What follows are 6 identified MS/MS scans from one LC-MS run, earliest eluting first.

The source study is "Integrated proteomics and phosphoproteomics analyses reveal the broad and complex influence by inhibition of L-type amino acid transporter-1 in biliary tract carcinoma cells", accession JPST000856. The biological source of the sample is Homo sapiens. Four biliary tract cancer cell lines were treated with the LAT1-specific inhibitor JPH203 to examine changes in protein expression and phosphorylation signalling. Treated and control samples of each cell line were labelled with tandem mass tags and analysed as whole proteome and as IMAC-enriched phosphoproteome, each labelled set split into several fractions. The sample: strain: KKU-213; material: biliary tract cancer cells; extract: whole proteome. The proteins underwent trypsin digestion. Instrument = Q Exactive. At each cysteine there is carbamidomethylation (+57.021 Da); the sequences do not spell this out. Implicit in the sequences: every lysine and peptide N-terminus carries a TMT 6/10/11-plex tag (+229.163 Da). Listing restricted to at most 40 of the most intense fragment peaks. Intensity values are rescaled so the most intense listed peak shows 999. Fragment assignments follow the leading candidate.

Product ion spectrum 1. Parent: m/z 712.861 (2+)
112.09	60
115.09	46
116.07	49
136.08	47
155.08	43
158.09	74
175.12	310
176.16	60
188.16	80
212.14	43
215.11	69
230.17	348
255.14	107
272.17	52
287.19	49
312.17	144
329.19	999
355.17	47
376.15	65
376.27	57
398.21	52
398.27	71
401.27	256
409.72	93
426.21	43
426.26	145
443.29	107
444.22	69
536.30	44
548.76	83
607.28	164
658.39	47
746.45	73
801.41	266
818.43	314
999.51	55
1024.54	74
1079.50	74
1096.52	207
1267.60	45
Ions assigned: 112.09: immonium R-NH3, 136.08: immonium Y, 155.08: internal GP, 158.09: y1-NH3, 175.12: y1, 230.17: intact tag, 255.14: y2-NH3, 272.17: y2, 287.19: b1, 312.17: y3-NH3, 329.19: y3, 376.15: internal PYD, 409.72: b5++, 426.21: y4-H2O, 426.26: b2-NH3, 443.29: b2, 444.22: y4, 548.76: b7++, 607.28: y5, 801.41: b5-NH3, 818.43: b5, 1079.50: b7-NH3, 1096.52: b7
First choice: GRPYDYN[+0.9840]GPR [very strong, 99%]
Protein match: Protein disulfide-isomerase A4 (PDIA4, P13667)

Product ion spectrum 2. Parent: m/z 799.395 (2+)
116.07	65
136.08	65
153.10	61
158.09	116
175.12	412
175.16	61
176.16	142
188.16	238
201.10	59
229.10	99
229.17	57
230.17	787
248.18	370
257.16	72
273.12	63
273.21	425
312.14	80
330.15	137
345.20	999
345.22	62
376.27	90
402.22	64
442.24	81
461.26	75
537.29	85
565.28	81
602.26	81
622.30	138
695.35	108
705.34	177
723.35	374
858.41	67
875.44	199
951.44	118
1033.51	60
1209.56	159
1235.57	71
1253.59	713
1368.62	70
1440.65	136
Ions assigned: 136.08: immonium Y, 158.09: y1-NH3, 175.12: y1, 201.10: internal PM-CO, 229.10: internal PM, 230.17: intact tag, 257.16: y2-NH3, 273.12: internal SNA, 312.14: internal TPM-H2O, 330.15: internal TPM, 345.20: b1, 345.22: y3, 402.22: b2, 442.24: y4-NH3, 537.29: a3, 565.28: b3, 602.26: internal PMTSNA, 622.30: b4, 695.35: a5, 705.34: b5-H2O, 723.35: b5, 858.41: y8-NH3, 875.44: y8, 951.44: b7, 1033.51: y10
First choice: N[+0.9840]GYGTPMTSNAVR [very strong, 99%]
Protein match: Junctional adhesion molecule A (F11R, Q9Y624)

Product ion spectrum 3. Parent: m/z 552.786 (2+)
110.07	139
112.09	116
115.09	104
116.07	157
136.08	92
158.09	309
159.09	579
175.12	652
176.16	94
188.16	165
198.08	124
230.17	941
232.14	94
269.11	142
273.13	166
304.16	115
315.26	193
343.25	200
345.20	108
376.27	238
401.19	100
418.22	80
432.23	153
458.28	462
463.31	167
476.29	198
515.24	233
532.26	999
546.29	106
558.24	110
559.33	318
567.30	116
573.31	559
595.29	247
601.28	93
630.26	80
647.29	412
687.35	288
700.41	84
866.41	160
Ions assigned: 112.09: immonium R-NH3, 158.09: y1-NH3, 159.09: immonium W, 175.12: y1, 230.17: intact tag, 232.14: y2, 315.26: a1, 343.25: b1, 401.19: y3-NH3, 418.22: y3, 458.28: b2, 515.24: y4-NH3, 532.26: y4, 573.31: b3, 630.26: y5-NH3, 647.29: y5, 687.35: b4
First choice: LDN[+0.9840]NWGR [very strong, 99%]
Protein match: Galectin-3 (LGALS3, P17931)

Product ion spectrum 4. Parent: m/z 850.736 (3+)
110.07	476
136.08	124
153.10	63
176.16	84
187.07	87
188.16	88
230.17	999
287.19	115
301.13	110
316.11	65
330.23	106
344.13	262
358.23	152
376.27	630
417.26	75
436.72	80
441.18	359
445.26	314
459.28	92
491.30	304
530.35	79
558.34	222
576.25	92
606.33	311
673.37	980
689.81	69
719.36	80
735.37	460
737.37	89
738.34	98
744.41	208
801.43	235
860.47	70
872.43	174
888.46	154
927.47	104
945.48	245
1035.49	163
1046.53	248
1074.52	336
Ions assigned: 110.07: immonium H, 136.08: immonium Y, 187.07: internal DA, 230.17: intact tag, 287.19: b1, 301.13: internal YH, 330.23: a2, 344.13: internal PMD, 358.23: b2, 376.27: y1, 417.26: a3, 436.72: y5++, 441.18: internal PPMD, 445.26: b3, 491.30: y2, 530.35: a4, 558.34: b4, 606.33: y3, 673.37: b5, 689.81: y9++, 735.37: y4, 738.34: y10++, 744.41: b6, 801.43: b7, 860.47: a8, 872.43: y5, 888.46: b8, 927.47: b9-H2O, 945.48: b9, 1035.49: y6, 1046.53: a10, 1074.52: b10
First choice: GASLDAGSGEPPMDYHEDDK isolated at M+1 [very strong, 99%]
Protein match: Anoctamin-1 (ANO1, Q5XXA6)

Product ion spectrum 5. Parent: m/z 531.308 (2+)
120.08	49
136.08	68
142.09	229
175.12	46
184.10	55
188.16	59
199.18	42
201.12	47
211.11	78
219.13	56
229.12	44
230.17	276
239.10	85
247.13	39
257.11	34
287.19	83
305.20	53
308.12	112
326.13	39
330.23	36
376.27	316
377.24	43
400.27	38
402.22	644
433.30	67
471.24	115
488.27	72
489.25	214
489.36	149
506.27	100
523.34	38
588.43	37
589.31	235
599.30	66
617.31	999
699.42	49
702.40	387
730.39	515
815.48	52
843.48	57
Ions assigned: 201.12: y2-H2O, 219.13: y2, 230.17: intact tag, 287.19: b1, 402.22: b2, 471.24: b3-H2O, 489.25: b3, 589.31: a4, 599.30: b4-H2O, 617.31: b4, 702.40: a5, 730.39: b5, 815.48: a6, 843.48: b6
First choice: GN[+0.9840]SQLLLS [very strong, 99%]
Protein match: 28S rRNA (cytosine(4447)-C(5))-methyltransferase (NOP2, P46087)

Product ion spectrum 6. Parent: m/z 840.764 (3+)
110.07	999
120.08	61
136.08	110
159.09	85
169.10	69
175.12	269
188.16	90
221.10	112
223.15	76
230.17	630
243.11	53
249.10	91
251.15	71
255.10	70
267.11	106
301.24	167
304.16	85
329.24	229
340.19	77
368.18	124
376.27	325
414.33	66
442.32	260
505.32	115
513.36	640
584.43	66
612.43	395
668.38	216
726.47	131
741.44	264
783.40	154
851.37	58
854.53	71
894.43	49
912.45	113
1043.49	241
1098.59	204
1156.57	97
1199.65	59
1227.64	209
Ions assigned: 110.07: immonium H, 136.08: immonium Y, 223.15: internal HL-CO, 230.17: intact tag, 243.11: internal NQ, 249.10: internal EH-H2O, 251.15: internal HL, 267.11: internal EH, 301.24: a1, 329.24: b1, 376.27: y1, 414.33: a2, 442.32: b2, 505.32: y2, 513.36: b3, 584.43: a4, 612.43: b4, 668.38: y3, 726.47: b5, 783.40: y4, 854.53: b6, 894.43: y5-H2O, 912.45: y5, 1043.49: y6, 1098.59: b8, 1156.57: y7, 1199.65: a9, 1227.64: b9
First choice: VLAVNQEN[+0.9840]EHLMEDYEK [very strong, 98%]
Protein match: Alpha-actinin-4 (ACTN4, O43707)